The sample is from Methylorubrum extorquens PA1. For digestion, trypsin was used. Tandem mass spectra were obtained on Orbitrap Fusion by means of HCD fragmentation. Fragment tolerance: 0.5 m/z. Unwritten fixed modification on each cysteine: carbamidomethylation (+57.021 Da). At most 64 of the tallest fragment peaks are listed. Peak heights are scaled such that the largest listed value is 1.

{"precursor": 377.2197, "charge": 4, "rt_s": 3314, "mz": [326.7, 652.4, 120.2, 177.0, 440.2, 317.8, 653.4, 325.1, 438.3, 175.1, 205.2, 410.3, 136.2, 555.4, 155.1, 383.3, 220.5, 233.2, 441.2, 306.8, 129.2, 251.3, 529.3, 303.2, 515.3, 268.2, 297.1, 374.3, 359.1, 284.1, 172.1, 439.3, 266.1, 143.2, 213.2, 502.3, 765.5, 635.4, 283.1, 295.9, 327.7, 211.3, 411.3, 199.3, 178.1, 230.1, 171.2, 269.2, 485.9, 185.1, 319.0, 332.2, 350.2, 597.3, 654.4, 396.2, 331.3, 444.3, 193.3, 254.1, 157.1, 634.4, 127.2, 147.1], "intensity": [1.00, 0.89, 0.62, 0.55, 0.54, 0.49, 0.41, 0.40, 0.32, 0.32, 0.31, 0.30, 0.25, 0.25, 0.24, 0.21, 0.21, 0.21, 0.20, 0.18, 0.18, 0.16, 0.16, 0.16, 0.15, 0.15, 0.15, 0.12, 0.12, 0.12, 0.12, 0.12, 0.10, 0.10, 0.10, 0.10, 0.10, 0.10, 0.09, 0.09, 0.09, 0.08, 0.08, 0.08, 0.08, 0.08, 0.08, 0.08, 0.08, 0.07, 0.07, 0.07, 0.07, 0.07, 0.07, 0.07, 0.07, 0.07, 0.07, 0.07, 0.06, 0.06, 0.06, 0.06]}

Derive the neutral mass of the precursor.
Multiplying (m/z − 1.00728) by 4 gives a neutral mass of 1504.850 Da.

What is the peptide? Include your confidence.
LGIPGVGFLPDHKR (prob. 0.99)

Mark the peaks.
y1: 175.1
y2: 303.2
y3: 440.2
y4: 555.4
y5: 652.4
y5(2+): 326.7
y6: 765.5
y6(2+): 383.3
b2: 171.2
b3: 284.1
b5: 438.3
y1-H2O: 157.1
y5-H2O: 634.4
imm(F): 120.2
b5+i: 439.3
y3+i: 441.2
y5+i: 653.4